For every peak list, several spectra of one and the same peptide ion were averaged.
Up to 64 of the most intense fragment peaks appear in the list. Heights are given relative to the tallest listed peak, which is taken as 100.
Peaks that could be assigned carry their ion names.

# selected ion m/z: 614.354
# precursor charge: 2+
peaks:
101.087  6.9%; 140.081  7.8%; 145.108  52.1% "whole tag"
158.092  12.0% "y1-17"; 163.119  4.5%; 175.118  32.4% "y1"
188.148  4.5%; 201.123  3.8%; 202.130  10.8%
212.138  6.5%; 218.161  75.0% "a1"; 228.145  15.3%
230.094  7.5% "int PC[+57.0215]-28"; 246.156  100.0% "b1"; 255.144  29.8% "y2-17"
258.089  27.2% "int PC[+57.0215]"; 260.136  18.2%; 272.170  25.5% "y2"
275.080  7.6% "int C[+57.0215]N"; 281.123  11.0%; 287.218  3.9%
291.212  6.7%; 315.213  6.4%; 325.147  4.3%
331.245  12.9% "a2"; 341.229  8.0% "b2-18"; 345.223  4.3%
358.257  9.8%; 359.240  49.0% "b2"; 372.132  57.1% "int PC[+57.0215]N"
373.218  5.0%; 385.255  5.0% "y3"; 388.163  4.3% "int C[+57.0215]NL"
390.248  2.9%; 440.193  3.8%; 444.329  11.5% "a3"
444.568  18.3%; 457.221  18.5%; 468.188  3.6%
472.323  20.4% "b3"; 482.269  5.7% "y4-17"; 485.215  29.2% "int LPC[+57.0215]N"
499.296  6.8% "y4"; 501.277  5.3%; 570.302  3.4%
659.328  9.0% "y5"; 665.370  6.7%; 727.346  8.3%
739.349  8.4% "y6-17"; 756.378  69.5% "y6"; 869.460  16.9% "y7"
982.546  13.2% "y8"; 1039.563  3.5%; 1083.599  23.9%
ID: [+144.1021]-TILPC[+57.0215]NLPR
Posterior probability: 0.99
Modified residues: an iTRAQ 4-plex tag on the N-terminus and carbamidomethylation on C5
Intensity explained: 75%
Backbone bonds with an ion: 8 of 8
Source protein: Porphobilinogen deaminase, chloroplastic (HEMC, Q43316)
Protein's organism: Arabidopsis thaliana
Stretches of unproven order: none

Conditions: Biological source: Arabidopsis thaliana. MS2 fragmentation method: HCD.